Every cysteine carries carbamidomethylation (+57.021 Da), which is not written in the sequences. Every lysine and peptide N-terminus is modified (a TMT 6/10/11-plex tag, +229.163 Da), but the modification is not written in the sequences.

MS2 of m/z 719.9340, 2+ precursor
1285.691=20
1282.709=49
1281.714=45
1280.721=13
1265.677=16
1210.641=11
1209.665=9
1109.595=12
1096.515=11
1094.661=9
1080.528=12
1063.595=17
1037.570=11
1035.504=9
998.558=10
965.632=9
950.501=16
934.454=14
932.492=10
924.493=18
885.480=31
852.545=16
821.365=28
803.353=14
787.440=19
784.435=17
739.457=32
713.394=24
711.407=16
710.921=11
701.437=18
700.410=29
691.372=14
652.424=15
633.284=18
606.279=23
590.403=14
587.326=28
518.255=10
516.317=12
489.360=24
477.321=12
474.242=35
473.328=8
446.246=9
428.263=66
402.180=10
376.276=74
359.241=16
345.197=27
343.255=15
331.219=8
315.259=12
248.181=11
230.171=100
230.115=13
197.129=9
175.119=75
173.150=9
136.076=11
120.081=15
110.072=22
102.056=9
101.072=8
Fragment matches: {"376.276": "y1 +K", "489.360": "y2 +I", "652.424": "y3 +Y", "739.457": "y4 +S", "852.545": "y5 +L", "965.632": "y6 +L", "1094.661": "y7 +E", "345.197": "b1 +D", "474.242": "b2 +E", "587.326": "b3 +L", "700.410": "b4 +L", "787.440": "b5 +S", "950.501": "b6 +Y", "1063.595": "b7 +I", "932.492": "b6-H2O", "446.246": "a2", "710.921": "p-H2O^2", "102.056": "immonium E", "136.076": "immonium Y", "230.171": "tag ion"}
Candidate: DELLSYIK (confident, 99%)
Modifications: only the fixed ones
Theoretical neutral mass: 1437.8485 Da
Precursor mass error: +3.5 ppm
Matched intensity: 38%
Cleavages seen: 7 of 7
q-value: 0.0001
Species: Rattus norvegicus
Looks chimeric with: TSYLTELIDR (2+, m/z 720.40): y1 175.119, y4 516.317, b6 924.493, b7 1037.570, b9 1265.677

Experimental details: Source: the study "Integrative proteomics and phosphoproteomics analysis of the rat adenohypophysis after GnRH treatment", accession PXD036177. The sample under study is from Rattus norvegicus. Enzyme used for proteolysis: trypsin. Run on Q Exactive HF, fragmented with HCD.